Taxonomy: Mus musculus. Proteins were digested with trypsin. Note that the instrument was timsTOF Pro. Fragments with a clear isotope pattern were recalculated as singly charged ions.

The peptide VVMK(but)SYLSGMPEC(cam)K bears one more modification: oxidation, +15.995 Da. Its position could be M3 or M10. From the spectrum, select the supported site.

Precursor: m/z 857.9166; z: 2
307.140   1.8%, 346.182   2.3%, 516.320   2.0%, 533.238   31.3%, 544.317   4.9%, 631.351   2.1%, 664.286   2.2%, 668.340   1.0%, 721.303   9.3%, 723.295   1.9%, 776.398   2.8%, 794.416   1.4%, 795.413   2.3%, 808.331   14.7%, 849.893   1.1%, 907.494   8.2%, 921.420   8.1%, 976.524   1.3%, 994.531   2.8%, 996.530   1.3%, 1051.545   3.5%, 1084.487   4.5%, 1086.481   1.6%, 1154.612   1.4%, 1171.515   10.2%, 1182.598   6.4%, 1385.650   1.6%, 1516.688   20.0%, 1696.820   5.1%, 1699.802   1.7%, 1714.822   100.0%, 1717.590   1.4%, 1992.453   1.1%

What is seen for y6 at 721.303, y7 at 808.331 and y10 at 1171.515 fits M3 and does not fit M10. The site is M3, and the peptide is written VVM(ox)K(but)SYLSGMPEC(cam)K.

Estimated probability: 0.90
Marked peaks: 307.140: y2 | 533.238: y4 | 664.286: y5 | 721.303: y6 | 808.331: y7 | 921.420: y8 | 1084.487: y9 | 1171.515: y10 | 1516.688: y12 | 346.182: b3 | 544.317: b4 | 631.351: b5 | 794.416: b6 | 907.494: b7 | 994.531: b8 | 1051.545: b9 | 1182.598: b10 | 776.398: b6-H2O | 976.524: b8-H2O | 516.320: a4 | 1714.822: p